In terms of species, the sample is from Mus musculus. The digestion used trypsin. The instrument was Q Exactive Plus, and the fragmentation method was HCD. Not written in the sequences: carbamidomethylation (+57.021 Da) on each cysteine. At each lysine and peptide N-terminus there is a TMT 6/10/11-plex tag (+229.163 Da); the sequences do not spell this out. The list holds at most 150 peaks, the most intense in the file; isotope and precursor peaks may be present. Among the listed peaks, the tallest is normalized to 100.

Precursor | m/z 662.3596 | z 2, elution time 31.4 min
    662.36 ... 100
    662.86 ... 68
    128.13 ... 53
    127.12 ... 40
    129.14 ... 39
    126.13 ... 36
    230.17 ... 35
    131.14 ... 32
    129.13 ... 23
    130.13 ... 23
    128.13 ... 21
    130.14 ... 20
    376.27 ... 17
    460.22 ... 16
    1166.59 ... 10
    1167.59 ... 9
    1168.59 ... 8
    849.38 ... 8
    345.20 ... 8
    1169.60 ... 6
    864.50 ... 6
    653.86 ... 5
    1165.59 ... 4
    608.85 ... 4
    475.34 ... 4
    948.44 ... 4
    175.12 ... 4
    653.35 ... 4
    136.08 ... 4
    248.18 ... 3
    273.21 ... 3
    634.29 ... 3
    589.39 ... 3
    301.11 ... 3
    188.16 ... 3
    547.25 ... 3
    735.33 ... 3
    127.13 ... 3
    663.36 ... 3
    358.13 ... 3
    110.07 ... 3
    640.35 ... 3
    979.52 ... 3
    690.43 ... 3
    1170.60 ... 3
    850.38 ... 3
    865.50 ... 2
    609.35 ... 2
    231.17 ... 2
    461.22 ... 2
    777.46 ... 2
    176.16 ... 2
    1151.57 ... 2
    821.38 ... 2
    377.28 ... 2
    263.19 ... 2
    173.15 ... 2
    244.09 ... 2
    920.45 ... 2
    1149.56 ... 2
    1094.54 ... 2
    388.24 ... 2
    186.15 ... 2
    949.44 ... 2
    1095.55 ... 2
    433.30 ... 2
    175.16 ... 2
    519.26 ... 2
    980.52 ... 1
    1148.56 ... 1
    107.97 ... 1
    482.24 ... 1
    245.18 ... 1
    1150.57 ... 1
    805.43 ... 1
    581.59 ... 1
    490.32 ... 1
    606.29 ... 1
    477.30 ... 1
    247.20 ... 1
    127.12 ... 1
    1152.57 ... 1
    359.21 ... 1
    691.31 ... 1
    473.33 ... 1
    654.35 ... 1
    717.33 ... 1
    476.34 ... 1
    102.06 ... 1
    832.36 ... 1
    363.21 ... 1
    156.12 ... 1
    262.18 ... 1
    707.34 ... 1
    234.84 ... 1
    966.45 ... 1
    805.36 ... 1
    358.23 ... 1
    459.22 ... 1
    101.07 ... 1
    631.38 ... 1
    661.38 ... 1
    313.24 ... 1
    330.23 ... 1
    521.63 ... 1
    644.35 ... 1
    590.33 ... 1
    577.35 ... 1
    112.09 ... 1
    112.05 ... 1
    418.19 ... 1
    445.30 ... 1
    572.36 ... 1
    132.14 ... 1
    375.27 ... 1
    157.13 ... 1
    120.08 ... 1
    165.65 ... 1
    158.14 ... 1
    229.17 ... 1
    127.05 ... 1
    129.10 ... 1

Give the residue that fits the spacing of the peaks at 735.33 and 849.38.
The gap equals 114.05 and corresponds to asparagine (N), which has a residue mass of 114.04.

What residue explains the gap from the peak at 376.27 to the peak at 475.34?
Gap 99.07: valine (V), residue mass 99.07.

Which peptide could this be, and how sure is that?
  DDSSTNVK | 99%

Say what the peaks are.
126.13 -> reporter ion; 127.12 -> reporter ion; 127.12 -> reporter ion; 127.13 -> reporter ion; 128.13 -> reporter ion; 128.13 -> reporter ion; 129.13 -> reporter ion; 129.14 -> reporter ion; 130.13 -> reporter ion; 130.14 -> reporter ion; 131.14 -> reporter ion; 132.14 -> reporter ion iso1; 230.17 -> tag ion; 231.17 -> tag ion iso1; 345.20 -> b1; 376.27 -> y1; 377.28 -> y1 iso1; 460.22 -> b2; 461.22 -> b2 iso1; 475.34 -> y2; 476.34 -> y2 iso1; 519.26 -> a3; 547.25 -> b3; 572.36 -> y3-NH3; 589.39 -> y3; 606.29 -> a4; 634.29 -> b4; 653.35 -> p-H2O++; 653.86 -> p-H2O++ iso1; 662.36 -> p++; 662.86 -> p++ iso1; 663.36 -> p++ iso2; 690.43 -> y4; 707.34 -> a5; 717.33 -> b5-H2O; 735.33 -> b5; 777.46 -> y5; 821.38 -> a6; 849.38 -> b6; 850.38 -> b6 iso1; 864.50 -> y6; 865.50 -> y6 iso1; 920.45 -> a7; 948.44 -> b7; 949.44 -> b7 iso1; 979.52 -> y7; 980.52 -> y7 iso1

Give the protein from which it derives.
Sp110 nuclear body protein (Sp110, Q8BVK9), residues 297 to 304 (other genes whose proteins hold it: 5).

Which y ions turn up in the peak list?
y1, y2, y3, y4, y5, y6 and y7.